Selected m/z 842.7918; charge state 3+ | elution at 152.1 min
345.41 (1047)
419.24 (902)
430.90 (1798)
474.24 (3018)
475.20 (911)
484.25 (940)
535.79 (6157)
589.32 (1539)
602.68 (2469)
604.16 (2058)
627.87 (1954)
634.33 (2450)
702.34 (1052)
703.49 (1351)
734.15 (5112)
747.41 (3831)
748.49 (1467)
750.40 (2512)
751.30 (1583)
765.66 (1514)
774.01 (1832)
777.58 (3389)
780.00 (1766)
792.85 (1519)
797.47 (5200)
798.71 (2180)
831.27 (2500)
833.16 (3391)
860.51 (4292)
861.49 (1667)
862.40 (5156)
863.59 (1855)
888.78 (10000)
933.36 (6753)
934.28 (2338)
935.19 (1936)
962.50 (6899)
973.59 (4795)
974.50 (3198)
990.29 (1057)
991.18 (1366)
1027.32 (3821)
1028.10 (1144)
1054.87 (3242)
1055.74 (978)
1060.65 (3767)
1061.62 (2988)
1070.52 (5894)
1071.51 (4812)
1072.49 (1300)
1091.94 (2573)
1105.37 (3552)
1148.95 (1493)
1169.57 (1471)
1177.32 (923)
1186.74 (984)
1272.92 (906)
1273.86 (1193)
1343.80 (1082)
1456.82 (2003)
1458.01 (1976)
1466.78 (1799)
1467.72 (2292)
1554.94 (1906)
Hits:
1. (tmt)-YIQLLISPDAIHAC(cam)LDEIGR (99%)
Calculated monoisotopic mass: 2525.3515 Da
Precursor mass error: +0.8 ppm
Intensity explained: 60%
Bond coverage: 14 of 19
From protein: V-type proton ATPase subunit a (PAPYR_10425, A0ABQ8U8U1)
Residues: 20-39
Species: Paratrimastix pyriformis
Neutral mass: 2525.354 Da
Stretches of unproven order: Y1-Q3, P8-D9, I18-R20
Peak annotations:
* 430.90 = b5++
* 474.24 = y4
* 475.20 = y4 iso1
* 535.79 = y9++
* 589.32 = y5
* 627.87 = y11++
* 634.33 = b3
* 702.34 = y6
* 734.15 = y13++
* 747.41 = b4
* 748.49 = b4 iso1
* 777.58 = y14++
* 797.47 = b12++
* 833.16 = b13++
* 860.51 = b5
* 861.49 = b5 iso1
* 862.40 = y7
* 863.59 = y7 iso1
* 933.36 = y8
* 934.28 = y8 iso1
* 973.59 = b6
* 974.50 = b6 iso1
* 1027.32 = b16++
* 1060.65 = b7
* 1061.62 = b7 iso1
* 1070.52 = y9
* 1071.51 = y9 iso1
* 1091.94 = b17++
* 1343.80 = b10
* 1456.82 = b11
* 1458.01 = b11 iso1
* 1466.78 = y13

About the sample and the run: Organism of origin: Paratrimastix pyriformis. Sample details: material: cells; tmt channels: differential centrifugation subcellular fractions (LOPIT). Enzyme used for proteolysis: trypsin. Instrument: Orbitrap Fusion (fragmentation by CID). Low-resolution MS/MS; allow 0.5 m/z on fragment masses.